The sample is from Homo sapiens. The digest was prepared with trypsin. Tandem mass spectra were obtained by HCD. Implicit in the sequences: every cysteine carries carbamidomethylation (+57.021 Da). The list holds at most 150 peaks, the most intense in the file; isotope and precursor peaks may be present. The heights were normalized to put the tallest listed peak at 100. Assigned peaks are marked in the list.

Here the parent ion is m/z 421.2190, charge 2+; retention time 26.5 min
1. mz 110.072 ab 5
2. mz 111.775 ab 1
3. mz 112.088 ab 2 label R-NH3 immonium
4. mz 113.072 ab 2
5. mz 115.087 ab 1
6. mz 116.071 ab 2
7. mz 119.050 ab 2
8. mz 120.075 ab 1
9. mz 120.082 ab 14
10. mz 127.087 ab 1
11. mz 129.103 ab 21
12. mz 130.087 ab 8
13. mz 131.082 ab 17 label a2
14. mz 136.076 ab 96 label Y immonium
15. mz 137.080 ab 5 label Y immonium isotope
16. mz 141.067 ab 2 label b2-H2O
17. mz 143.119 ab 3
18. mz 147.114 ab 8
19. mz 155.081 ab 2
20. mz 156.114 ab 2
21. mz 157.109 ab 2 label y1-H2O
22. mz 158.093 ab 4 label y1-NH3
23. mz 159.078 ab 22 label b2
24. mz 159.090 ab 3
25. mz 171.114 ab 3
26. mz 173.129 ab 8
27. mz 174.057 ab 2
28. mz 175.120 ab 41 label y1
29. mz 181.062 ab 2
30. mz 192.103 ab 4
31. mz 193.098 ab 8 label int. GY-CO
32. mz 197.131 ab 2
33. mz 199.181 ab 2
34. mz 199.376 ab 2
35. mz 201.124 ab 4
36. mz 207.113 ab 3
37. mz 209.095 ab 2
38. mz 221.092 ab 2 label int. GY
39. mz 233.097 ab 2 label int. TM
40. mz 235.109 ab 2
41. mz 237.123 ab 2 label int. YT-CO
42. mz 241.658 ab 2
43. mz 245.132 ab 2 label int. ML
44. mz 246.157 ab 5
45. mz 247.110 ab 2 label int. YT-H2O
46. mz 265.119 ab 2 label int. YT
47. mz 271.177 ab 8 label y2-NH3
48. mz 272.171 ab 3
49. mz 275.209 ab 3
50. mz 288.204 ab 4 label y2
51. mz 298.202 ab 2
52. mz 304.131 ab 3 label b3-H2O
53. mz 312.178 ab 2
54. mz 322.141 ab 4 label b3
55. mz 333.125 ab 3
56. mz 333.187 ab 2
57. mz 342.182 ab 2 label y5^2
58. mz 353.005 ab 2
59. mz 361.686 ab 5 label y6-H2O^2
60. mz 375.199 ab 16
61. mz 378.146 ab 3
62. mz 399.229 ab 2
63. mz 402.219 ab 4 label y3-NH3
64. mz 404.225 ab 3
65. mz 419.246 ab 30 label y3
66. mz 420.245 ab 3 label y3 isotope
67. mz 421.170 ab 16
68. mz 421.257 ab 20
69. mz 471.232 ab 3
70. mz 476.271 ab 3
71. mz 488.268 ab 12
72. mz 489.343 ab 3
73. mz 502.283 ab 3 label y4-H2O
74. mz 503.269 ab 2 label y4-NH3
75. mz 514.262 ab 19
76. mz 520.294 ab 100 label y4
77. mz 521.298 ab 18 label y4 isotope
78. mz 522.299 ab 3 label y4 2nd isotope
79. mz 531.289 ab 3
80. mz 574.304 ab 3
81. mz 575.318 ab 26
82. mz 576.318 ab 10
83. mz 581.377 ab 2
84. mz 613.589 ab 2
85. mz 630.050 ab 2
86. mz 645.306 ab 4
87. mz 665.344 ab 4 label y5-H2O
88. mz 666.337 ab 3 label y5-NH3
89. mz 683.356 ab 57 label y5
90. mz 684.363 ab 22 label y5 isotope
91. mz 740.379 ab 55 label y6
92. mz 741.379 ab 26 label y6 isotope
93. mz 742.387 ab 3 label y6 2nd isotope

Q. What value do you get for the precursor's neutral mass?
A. 840.423 Da, the result of (m/z minus 1.00728) times 2.

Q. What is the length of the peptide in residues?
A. The peptide has 7 residues.

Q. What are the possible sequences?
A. TGYTMLR, 99%

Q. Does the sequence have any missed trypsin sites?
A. Missed sites: 0.

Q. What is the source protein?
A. Exostosin-like 3 (EXTL3, O43909), residues 2 to 8.